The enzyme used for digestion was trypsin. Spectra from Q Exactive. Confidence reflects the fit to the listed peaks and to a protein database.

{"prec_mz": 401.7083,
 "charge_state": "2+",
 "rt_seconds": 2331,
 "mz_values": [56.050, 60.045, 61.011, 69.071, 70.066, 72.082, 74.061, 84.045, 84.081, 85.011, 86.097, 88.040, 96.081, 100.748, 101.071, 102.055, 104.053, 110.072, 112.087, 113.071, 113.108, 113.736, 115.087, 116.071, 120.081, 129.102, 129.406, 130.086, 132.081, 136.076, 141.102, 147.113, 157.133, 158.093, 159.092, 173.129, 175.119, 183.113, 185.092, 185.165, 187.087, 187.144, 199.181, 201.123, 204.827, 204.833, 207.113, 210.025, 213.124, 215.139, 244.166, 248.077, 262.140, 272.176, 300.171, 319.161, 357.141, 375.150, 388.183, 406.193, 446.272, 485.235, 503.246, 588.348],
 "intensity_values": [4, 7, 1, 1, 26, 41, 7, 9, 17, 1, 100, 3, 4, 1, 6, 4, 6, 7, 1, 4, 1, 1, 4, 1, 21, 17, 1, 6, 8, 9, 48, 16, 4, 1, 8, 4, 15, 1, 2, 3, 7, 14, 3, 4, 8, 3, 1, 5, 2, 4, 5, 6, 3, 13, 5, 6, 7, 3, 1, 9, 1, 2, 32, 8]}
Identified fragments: 147.113 (y1), 262.140 (y2), 319.161 (y3), 406.193 (y4), 503.246 (y5), 300.171 (b2), 129.102 (y1-H2O), 130.086 (y1-NH3), 388.183 (y4-H2O), 485.235 (y5-H2O), 272.176 (a2), 357.141 (int. PSGD), 60.045 (imm(S)), 70.066 (imm(P)), 84.081 (imm(K-NH3)), 86.097 (imm(L/I)), 88.040 (imm(D)), 159.092 (imm(W))
Top candidate: IWPSGDK
Confidence: confident, 98%
Modified residues: none | Elemental formula: C37H55N9O11 | Cleavages seen: 5 of 6 | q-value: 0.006 | Observed mass: 801.402 Da | Order taken from the database: I1-W2